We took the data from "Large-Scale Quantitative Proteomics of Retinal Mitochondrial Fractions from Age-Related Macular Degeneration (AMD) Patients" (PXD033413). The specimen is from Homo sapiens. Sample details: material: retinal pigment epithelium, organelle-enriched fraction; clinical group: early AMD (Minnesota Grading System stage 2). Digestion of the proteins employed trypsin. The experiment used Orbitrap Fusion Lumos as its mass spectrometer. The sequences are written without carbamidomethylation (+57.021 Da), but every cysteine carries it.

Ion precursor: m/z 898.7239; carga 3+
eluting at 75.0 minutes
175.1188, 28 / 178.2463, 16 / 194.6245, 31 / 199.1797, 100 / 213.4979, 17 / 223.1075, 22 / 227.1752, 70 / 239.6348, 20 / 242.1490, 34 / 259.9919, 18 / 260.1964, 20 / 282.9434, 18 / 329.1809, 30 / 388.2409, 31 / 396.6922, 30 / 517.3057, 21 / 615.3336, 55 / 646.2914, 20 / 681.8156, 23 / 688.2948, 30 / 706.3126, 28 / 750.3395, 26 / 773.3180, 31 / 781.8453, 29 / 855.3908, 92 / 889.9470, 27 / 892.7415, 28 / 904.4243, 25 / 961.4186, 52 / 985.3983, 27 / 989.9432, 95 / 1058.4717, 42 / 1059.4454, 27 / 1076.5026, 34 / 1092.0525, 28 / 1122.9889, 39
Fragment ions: [(175.12, "y1 +R"), (388.24, "y3 +GR"), (194.62, "y3++"), (396.69, "y7++"), (781.85, "y14++"), (855.39, "y15++ +F"), (961.42, "y17++ +PD"), (989.94, "y18++ +G"), (1058.47, "y19++ +H"), (1122.99, "y20++ +E"), (773.32, "b7"), (985.40, "b9 +PD"), (223.11, "a2")]
Putative peptide: SYQAEHGPDFPWSVGEDMSADGRR
ID confidence: 90%
Other possibilities: n/a
PTMs: none
Calculated monoisotopic mass: 2693.1565 Da
Error: -2.5 ppm
Matched intensity: 44%
Bonds covered: 9 of 23
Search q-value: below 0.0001
Taxon: Homo sapiens
Neutral mass: 2693.150 Da
Stretches of unproven order: S1-A4, P8-D9, P11-D17, M18-D21, G22-R23